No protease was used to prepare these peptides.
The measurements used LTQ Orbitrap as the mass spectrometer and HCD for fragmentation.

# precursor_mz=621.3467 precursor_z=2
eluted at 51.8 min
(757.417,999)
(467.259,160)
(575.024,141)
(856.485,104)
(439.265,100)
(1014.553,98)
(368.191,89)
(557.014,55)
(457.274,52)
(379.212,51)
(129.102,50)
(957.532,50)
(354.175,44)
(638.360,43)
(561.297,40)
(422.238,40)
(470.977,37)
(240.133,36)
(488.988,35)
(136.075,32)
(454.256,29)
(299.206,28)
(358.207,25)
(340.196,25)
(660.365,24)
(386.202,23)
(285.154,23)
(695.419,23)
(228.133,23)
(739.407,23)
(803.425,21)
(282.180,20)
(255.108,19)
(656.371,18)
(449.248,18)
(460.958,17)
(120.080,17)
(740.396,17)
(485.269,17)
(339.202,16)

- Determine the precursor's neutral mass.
  The calculation (m/z − 1.00728) × 2 returns 1240.679 Da.

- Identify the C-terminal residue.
  Threonine (T)

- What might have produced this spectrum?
  GGIGTVPVGRVET (prob. 99%)

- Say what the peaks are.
  b3+ = 228.133; b4+ = 285.154; a5+ = 358.207; b5-H2O+ = 368.191; y7++ = 379.212; b5+ = 386.202; a6+ = 457.274; b6-H2O+ = 467.259; b6+ = 485.269; y5+ = 561.297; int(PVGRVE) = 638.360; y6+ = 660.365; y7-H2O+ = 739.407; y7-NH3+ = 740.396; y7+ = 757.417; y8+ = 856.485; y9+ = 957.532; y10+ = 1014.553

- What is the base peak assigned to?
  m/z 757.417: y7+, the last 7 residues (PVGRVET), charge 1+.

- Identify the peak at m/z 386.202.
  The ion observed at m/z 386.202 is b5+. It represents the first 5 residues (GGIGT), charge 1+.

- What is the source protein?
  Elongation factor 1-alpha 1 (EEF1A1, P68104), residues 257 to 269 (shared; other genes: 2).